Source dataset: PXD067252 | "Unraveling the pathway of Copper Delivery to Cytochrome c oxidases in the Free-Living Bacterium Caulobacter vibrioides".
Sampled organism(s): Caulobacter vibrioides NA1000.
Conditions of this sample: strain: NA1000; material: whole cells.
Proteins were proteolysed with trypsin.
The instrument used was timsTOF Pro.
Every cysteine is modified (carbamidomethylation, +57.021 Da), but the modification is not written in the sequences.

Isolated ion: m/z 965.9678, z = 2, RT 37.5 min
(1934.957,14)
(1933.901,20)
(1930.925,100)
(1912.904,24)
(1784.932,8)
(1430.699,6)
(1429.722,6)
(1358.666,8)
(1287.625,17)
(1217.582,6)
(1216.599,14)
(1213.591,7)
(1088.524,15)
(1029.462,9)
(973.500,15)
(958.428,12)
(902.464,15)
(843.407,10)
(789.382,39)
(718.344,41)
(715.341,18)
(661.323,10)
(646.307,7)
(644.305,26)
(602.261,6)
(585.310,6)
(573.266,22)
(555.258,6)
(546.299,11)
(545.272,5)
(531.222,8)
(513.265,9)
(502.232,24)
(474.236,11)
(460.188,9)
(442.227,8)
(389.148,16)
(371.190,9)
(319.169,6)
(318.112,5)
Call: AMADIAAAQDALAGDNLSGR
P(correct): 99%
Modifications: none | Explained intensity: 78% | Bonds covered: 13 of 19 | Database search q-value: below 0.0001 | From protein: DNA repair protein RecN (CCNA_02062, A0A0H3C835) | Species: Caulobacter vibrioides | Order not fixed by the main ion series: A1-D4, N16-L17, S18-R20
Peak identities: [(319.169, "y3"), (546.299, "y5"), (661.323, "y6"), (718.344, "y7"), (789.382, "y8"), (902.464, "y9"), (973.500, "y10"), (1088.524, "y11"), (1216.599, "y12"), (1287.625, "y13"), (1358.666, "y14"), (389.148, "b4"), (502.232, "b5"), (573.266, "b6"), (644.305, "b7"), (715.341, "b8"), (843.407, "b9"), (958.428, "b10"), (1029.462, "b11"), (1213.591, "b13"), (555.258, "b6-H2O"), (474.236, "a5"), (545.272, "a6"), (1930.925, "precursor"), (318.112, "internal-MAD"), (371.190, "internal-ADIA")]